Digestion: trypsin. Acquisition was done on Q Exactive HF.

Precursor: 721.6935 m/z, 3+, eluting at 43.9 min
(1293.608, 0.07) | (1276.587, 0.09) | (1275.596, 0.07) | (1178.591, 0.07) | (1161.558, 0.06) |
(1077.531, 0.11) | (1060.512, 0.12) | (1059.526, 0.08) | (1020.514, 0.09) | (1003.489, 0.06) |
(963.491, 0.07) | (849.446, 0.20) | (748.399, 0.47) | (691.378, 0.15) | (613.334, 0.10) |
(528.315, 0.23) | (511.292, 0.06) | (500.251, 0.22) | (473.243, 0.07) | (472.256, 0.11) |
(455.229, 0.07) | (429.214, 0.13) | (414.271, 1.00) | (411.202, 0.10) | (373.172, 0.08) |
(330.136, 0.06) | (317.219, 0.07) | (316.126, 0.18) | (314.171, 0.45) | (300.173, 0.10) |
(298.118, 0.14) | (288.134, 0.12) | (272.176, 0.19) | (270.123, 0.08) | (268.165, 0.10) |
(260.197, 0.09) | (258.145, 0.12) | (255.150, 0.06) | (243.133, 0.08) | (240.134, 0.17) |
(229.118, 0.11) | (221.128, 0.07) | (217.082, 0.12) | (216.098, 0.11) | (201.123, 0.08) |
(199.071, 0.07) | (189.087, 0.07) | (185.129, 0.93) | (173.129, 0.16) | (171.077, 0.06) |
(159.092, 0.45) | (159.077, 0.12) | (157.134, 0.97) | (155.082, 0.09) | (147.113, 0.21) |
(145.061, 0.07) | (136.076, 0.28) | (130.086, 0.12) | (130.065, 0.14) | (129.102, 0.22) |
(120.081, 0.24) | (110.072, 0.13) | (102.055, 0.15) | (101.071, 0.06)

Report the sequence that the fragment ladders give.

The precursor appears at m/z 721.6935 with charge 3+; its neutral mass is 2162.059 Da.

y ladder (C-terminus first), start = water + proton (19.018):
y1 147.113: +128.095 = K
y2 260.197: +113.084 = L/I
y3 317.219: +57.022 = G
y4 414.271: +97.052 = P
y5 528.315: +114.044 = N
y6 691.378: +163.063 = Y
y7 748.399: +57.021 = G
y8 849.446: +101.047 = T
y9 963.491: +114.045 = N
y10 1020.514: +57.023 = G
y11 1077.531: +57.017 = G
y12 1178.591: +101.060 = T
y13 1293.608: +115.017 = D
What is left from the last y ion to MH+: 869.46 = an unresolved gap

b series (read from the N-terminus; start 1.007, a proton):
b2 185.129: +184.122 = a gap that may be A + L/I (this step gives no order)
b3 314.171: +129.042 = E
b4 500.251: +186.080 = W
b5 613.334: +113.083 = L/I

Between the cleavages of b 613.334 and y 1293.608, by the precursor mass: 257.13 = a gap that may be A + W, or E + K, or R + T (this step gives no order)

Reading, N- to C-terminus: {184.122}EWL{257.13}DTGGNTGYNPGLK (unresolved stretches are given as masses). Each L may be isoleucine.

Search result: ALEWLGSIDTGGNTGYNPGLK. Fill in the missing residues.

184.122 Da is AL, whose residues add up to 184.121.
257.13 Da is GSI, whose residues add up to 257.138.
The whole peptide comes to 2162.064 Da, against 2162.059 measured.

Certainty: very high, 99%
Fragment annotation:
y1: 147.113
y2: 260.197
y3: 317.219
y4: 414.271
y5: 528.315
y6: 691.378
y7: 748.399
y8: 849.446
y9: 963.491
y10: 1020.514
y11: 1077.531
y12: 1178.591
y13: 1293.608
b2: 185.129
b3: 314.171
b4: 500.251
b5: 613.334
y1-H2O: 129.102
y1-NH3: 130.086
y5-NH3: 511.292
y9-H2O++: 473.243
y10-NH3: 1003.489
y11-H2O: 1059.526
y11-NH3: 1060.512
y12-NH3: 1161.558
y13-H2O: 1275.596
y13-NH3: 1276.587
a2: 157.134
a4: 472.256
internal-GS: 145.061
internal-PG: 155.082
internal-TG: 159.077
internal-SI-CO: 173.129
internal-DT-CO: 189.087
internal-DT-H2O: 199.071
internal-SI: 201.123
internal-NT: 216.098
internal-DT: 217.082
internal-ID: 229.118
internal-LGS-H2O: 240.134
internal-LE: 243.133
internal-LGS: 258.145
internal-PGL: 268.165
internal-WL-CO: 272.176
internal-WL: 300.173
internal-GSID: 373.172
internal-LEW-H2O: 411.202
internal-LEW: 429.214
imm(E): 102.055
imm(Y): 136.076
imm(W): 159.092